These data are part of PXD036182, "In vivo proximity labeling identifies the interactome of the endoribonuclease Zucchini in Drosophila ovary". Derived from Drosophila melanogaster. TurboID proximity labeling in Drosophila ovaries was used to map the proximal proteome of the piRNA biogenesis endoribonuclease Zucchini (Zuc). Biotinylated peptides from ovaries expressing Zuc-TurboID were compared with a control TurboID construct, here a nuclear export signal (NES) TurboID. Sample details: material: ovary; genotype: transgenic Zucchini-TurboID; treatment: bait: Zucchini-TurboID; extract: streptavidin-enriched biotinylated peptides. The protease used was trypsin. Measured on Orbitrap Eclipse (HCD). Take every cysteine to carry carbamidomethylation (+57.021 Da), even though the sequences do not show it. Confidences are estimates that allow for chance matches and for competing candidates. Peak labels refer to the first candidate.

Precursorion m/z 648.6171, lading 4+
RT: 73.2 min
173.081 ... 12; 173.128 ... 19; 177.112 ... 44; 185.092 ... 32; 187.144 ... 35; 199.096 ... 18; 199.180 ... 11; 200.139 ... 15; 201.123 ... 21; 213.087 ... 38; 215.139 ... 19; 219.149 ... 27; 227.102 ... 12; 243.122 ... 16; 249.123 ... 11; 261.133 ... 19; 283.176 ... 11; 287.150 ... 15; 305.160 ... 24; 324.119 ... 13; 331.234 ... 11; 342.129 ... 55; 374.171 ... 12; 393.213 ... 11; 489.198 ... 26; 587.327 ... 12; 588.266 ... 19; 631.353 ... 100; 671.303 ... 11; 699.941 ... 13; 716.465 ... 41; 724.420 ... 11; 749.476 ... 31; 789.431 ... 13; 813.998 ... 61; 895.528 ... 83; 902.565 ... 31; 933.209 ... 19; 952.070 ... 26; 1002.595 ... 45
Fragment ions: 895.53 is y16^2+, 814.00 is y15^2+, 342.13 is b3, 1002.60 is y18^2+, 716.47 is y7, 213.09 is b2, 187.14 is internal-TL-CO, 185.09 is a2, 749.48 is y14^2+, 902.57 is y9, 952.07 is y17^2+, 489.20 is b4, 201.12 is y2-NH3, 588.27 is b5, 215.14 is internal-TL, 200.14 is y2-H2O, 699.94 is y13^2+, 324.12 is b3-H2O, 374.17 is internal-PEF, 227.10 is internal-PE, 671.30 is b6-H2O, 331.23 is y3
Candidates, best first:
  DPEFVTLYEVQRLVSVGSIKLAK | firm
Mods: none | Elemental formula: C119H195N29O35 | Calculated monoisotopic mass: 2590.4370 Da | Precursor mass error: +0.9 ppm | Bond coverage: 12 of 22 | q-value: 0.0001 | Protein match: Coatomer subunit alpha (alphaCOP, O77285) | Location: 467-489 | Species: Drosophila melanogaster